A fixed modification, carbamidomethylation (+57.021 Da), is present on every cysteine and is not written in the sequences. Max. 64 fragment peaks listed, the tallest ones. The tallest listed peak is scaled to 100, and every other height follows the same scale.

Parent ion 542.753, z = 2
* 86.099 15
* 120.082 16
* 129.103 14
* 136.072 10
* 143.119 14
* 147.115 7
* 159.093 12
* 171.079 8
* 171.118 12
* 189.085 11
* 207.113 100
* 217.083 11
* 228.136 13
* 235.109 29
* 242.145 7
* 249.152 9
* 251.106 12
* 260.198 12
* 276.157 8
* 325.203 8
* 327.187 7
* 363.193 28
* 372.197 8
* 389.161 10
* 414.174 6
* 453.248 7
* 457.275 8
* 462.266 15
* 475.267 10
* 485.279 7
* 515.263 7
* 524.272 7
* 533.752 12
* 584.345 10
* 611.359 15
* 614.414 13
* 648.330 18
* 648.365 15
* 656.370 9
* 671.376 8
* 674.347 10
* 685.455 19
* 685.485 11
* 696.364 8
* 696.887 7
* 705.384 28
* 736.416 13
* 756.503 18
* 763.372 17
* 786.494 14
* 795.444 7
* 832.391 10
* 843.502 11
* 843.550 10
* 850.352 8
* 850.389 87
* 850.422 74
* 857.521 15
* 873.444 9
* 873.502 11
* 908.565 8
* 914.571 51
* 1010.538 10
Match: SFSDWVSEK (confidence 99%)
Mods: none; Chemical formula: C49H69N11O17; Calculated monoisotopic mass: 1083.4873 Da; Matched intensity: 37%; Backbone bonds with an ion: 7 of 8; Source protein: Dystonin (DST, Q03001); Protein positions: 3524-3532; Observed mass: 1083.491 Da; Order not shown by the fragments: S1-F2
Fragment matches: 120.082 immonium F | 129.103 y1-H2O+ | 147.115 y1+ | 159.093 immonium W | 207.113 a2+ | 235.109 b2+ | 276.157 y2+ | 363.193 y3+ | 462.266 y4+ | 533.752 prec-H2O++ | 648.330 y5+ | 763.372 y6+ | 832.391 y7-H2O+ | 850.389 y7+

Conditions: The sample was sourced from Homo sapiens. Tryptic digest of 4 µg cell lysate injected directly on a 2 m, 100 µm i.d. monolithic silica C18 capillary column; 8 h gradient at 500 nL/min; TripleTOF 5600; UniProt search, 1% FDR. The protease used was trypsin. Source instrument: TripleTOF 5600.